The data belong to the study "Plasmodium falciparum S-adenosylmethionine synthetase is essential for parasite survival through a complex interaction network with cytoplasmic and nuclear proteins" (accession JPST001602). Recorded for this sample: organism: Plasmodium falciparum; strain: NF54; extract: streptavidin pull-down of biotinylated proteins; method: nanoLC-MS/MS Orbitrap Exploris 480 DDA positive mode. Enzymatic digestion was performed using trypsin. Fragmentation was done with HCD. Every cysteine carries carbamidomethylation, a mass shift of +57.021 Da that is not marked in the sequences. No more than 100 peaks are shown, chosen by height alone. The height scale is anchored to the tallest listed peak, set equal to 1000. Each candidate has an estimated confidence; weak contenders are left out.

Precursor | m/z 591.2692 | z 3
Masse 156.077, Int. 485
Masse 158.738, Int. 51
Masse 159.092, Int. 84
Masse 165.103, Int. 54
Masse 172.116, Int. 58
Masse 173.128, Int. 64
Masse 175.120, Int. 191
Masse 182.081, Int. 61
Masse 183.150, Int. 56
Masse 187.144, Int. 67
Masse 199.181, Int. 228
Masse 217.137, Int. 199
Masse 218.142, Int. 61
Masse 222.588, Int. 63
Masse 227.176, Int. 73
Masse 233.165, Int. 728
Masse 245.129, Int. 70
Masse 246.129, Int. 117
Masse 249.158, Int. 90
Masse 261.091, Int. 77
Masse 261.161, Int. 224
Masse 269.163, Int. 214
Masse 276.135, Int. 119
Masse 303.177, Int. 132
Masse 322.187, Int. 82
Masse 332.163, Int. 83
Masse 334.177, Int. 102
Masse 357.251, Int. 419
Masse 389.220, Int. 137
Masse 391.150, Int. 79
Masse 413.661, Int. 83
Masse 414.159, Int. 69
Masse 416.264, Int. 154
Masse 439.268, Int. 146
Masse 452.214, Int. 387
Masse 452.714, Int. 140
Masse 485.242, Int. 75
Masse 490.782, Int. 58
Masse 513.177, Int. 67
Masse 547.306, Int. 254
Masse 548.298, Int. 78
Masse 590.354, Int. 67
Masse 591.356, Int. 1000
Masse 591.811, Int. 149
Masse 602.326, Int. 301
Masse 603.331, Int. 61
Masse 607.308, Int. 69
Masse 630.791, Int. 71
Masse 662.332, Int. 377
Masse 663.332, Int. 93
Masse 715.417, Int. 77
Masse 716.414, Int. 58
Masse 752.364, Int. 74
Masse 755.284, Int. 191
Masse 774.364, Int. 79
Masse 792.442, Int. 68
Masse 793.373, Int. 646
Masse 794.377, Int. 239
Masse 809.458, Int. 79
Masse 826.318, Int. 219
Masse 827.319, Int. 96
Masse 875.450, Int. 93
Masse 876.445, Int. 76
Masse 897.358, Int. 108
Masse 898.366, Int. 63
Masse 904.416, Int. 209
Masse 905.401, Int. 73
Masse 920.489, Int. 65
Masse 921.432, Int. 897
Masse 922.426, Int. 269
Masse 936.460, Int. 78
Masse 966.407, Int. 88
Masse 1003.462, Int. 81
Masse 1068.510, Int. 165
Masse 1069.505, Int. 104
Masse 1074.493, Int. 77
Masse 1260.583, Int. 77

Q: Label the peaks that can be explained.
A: 156.077 [y1 +H] | 269.163 [y2 +I] | 439.268 [y4 +GL] | 602.326 [y5 +Y] | 715.417 [y6 +L] | 875.450 [y7 +C] | 513.177 [b4] | 755.284 [b6 +QN] | 826.318 [b7 +A] | 413.661 [b7^2+] | 897.358 [b8 +A] | 414.159 [b7^2+ 13C] | 603.331 [y5 13C] | 716.414 [y6 13C] | 827.319 [b7 13C] | 876.445 [y7 13C] | 898.366 [b8 13C]

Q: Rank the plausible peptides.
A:
  DMHEQNAACLYGLIH (99%)